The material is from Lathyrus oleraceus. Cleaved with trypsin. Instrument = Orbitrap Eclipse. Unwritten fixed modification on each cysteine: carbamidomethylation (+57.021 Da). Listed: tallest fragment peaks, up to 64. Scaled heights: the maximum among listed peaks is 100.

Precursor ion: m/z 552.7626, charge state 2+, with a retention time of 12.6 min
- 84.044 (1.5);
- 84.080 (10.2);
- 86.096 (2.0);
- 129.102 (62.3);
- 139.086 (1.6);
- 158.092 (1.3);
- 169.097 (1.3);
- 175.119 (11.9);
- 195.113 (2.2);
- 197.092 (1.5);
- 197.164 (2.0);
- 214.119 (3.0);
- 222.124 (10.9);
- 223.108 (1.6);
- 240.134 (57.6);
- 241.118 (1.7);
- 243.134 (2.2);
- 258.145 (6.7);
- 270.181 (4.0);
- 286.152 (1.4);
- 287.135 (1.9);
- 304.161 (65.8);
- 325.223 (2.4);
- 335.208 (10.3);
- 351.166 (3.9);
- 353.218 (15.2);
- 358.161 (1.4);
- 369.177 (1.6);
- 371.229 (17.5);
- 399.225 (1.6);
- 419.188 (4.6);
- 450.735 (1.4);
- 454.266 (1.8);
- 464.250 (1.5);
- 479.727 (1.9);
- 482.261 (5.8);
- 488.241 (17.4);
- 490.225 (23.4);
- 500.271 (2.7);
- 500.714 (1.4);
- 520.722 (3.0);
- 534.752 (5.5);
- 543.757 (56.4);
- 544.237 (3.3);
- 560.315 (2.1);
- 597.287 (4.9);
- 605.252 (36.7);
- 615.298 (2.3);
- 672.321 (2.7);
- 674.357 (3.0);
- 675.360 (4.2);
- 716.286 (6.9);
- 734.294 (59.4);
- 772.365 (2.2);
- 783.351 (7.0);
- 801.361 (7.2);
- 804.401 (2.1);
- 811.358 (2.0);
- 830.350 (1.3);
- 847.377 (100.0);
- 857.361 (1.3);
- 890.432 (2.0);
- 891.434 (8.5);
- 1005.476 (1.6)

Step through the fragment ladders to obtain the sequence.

The precursor at m/z 552.7626 with charge 2+ has a neutral mass of 1103.511 Da.

y ions read from the C-terminal end; the starting point is water plus a proton (19.018):
y1 175.119: +156.101 = R
y2 304.161: +129.042 = E
y3 419.188: +115.027 = D
y4 490.225: +71.037 = A
y5 605.252: +115.027 = D
y6 734.294: +129.042 = E
y7 847.377: +113.083 = L/I
The whole peptide (MH+) lies 257.14 above the last y ion, matching maybe E + K, or R + T; order not shown

b series, N-terminal end first, starting from the mass of a proton (1.007):
b2 258.145: +257.138 = maybe E + K, or R + T; order not shown
b3 371.229: +113.084 = L/I
b4 500.271: +129.042 = E
b5 615.298: +115.027 = D
b? 801.361: +186.063 = maybe W, or A + D, or E + G; order not shown
Beyond the last b ion, up to the whole peptide (MH+, less water): 285.15 = maybe E + R, or V + W; order not shown

So far the sequence reads [257.138]LEDADER, with masses in place of the unread parts. L is written for L/I.

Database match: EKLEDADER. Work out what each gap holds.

257.138: EK, 257.138 by calculation
Calculated mass 1103.509 Da; observed 1103.511 Da.

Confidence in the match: 99%
Peak labels: immonium E-18 (84.044), immonium K-17 (84.080), immonium L/I (86.096), y1-17 (158.092), y1 (175.119), b2-18 (240.134), b2-17 (241.118), int LE (243.134), b2 (258.145), y2-18 (286.152), y2-17 (287.135), y2 (304.161), b3-18 (353.218), int LED (358.161), b3 (371.229), y3 (419.188), y8-17^2 (479.727), b4-18 (482.261), y8^2 (488.241), y4 (490.225), b4 (500.271), p-18^2 (543.757), b5-18 (597.287), y5 (605.252), b5 (615.298), y6-18 (716.286), y6 (734.294), b7-18 (783.351), b7 (801.361), y7-17 (830.350), y7 (847.377)